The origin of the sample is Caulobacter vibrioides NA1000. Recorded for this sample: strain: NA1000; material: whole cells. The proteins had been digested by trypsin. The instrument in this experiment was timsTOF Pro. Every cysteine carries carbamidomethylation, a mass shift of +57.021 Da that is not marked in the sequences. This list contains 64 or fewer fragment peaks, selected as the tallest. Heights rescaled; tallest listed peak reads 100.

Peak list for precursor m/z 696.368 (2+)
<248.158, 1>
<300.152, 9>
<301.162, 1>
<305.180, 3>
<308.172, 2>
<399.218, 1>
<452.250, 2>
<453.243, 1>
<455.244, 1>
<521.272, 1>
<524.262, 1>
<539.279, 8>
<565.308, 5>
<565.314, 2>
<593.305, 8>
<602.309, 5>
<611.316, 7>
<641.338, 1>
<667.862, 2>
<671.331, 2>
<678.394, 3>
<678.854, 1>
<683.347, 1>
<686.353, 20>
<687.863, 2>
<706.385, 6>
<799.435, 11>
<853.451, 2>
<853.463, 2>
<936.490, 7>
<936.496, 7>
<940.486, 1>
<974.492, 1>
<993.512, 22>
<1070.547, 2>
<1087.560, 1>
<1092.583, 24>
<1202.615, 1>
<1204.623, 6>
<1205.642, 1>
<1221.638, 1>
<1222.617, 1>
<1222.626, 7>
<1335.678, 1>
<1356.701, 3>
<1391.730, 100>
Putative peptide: GIEVGHIFSFGTK (prob. 0.99)
Formula: C65H98N16O18
Theoretical neutral mass: 1390.7245 Da
Explained intensity: 87%
Protein match: Proline--tRNA ligase (proS, B8GWT1)
Residues: 280-292
Order not fixed by the main ion series: T12-K13
Fragment assignments: 248.158 (y2); 300.152 (b3); 305.180 (y3); 308.172 (internal GHI); 399.218 (b4); 452.250 (y4); 521.272 (y5-H2O); 539.279 (y5); 565.308 (a6); 593.305 (b6); 602.309 (y11-H2O²⁺); 611.316 (y11²⁺); 667.862 (y12²⁺); 678.394 (a7); 686.353 (y6); 687.863 (precursor-NH3²⁺); 706.385 (b7); 799.435 (y7); 853.451 (b8); 936.496 (y8); 940.486 (b9); 993.512 (y9); 1087.560 (b10); 1092.583 (y10); 1204.623 (y11-NH3); 1221.638 (y11); 1391.730 (precursor)